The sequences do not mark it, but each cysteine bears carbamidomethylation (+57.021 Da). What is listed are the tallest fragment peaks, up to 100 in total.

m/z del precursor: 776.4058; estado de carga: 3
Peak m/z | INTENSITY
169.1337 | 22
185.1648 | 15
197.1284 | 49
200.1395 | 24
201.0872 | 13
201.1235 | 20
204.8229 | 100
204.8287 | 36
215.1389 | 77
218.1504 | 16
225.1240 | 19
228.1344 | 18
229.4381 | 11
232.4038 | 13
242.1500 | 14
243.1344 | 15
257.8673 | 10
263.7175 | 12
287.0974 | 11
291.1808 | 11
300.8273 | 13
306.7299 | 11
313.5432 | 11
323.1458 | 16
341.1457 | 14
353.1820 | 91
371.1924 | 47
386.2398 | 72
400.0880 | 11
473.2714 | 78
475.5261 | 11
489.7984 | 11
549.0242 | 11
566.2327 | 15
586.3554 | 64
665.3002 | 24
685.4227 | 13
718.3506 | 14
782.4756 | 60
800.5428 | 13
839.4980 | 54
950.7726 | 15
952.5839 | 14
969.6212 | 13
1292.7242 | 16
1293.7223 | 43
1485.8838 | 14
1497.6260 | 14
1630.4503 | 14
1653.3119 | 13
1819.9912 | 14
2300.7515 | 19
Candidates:
1. ELQVNEGHQPGADLGPVISPAAK (confidence 99%)
Modifications: none
Formula: C101H163N29O34
Theoretical neutral mass: 2326.1917 Da
Precursor error: +1.7 ppm
Fragment ions: 169.1337 PV-CO internal | 197.1284 PV internal | 200.1395 y2-H2O | 201.1235 y2-NH3 | 215.1389 a2 | 218.1504 y2 | 225.1240 b2-H2O | 228.1344 y5-H2O++ | 242.1500 LQ internal | 243.1344 b2 | 323.1458 GHQ internal | 341.1457 PGAD internal | 353.1820 b3-H2O | 371.1924 b3 | 386.2398 y4 | 473.2714 y5 | 586.3554 y6 | 685.4227 y7 | 782.4756 y8 | 839.4980 y9 | 952.5839 y10 | 1292.7242 y14

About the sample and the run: Digested with trypsin. The instrument used was Q Exactive.